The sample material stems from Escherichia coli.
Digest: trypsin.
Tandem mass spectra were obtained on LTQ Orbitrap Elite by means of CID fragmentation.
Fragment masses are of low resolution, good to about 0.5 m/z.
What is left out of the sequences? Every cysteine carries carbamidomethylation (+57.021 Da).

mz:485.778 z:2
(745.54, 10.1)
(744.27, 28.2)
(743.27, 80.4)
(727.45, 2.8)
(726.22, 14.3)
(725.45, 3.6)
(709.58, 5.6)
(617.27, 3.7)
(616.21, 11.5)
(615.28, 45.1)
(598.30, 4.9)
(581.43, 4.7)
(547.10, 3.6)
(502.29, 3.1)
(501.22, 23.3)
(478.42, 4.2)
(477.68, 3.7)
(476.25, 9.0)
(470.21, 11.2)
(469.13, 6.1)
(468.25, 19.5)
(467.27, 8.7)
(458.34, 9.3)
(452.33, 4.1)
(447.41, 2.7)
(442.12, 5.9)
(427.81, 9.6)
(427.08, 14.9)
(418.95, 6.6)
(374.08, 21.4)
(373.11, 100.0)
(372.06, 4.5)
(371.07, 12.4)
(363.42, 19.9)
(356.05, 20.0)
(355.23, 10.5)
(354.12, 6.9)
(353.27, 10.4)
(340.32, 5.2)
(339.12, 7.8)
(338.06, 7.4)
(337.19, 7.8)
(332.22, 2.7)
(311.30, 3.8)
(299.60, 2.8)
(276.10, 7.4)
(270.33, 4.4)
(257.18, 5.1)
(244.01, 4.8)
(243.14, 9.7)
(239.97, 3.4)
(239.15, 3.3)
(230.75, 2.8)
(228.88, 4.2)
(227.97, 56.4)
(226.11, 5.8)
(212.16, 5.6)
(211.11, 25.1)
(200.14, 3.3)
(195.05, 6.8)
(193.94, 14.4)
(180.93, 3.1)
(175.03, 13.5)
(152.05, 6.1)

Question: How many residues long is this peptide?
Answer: A total of 8 residues.

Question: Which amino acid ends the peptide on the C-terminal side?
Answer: R, arginine.

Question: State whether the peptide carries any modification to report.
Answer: Nope.

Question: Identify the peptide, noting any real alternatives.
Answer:
1. VQQNKPTR 0.99

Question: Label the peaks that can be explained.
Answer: [(373.11, "y(3)+"), (743.27, "y(6)+"), (227.97, "b(2)+"), (615.28, "y(5)+"), (744.27, "y(6)+ M+1"), (211.11, "b(2)-NH3+"), (501.22, "y(4)+"), (374.08, "y(3)+ M+1"), (356.05, "b(3)+"), (175.03, "y(1)+"), (616.21, "y(5)+ M+1"), (470.21, "b(4)+"), (339.12, "b(3)-NH3+"), (276.10, "y(2)+"), (442.12, "a(4)+"), (200.14, "a(2)+"), (502.29, "y(4)+ M+1")]

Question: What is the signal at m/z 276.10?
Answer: Ion y(2)+ is the peak at m/z 276.10: the last 2 residues (TR), charge 1+.

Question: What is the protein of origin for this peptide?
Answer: Large ribosomal subunit protein bL32 (rpmF, P0A7N5), residues 3 to 10.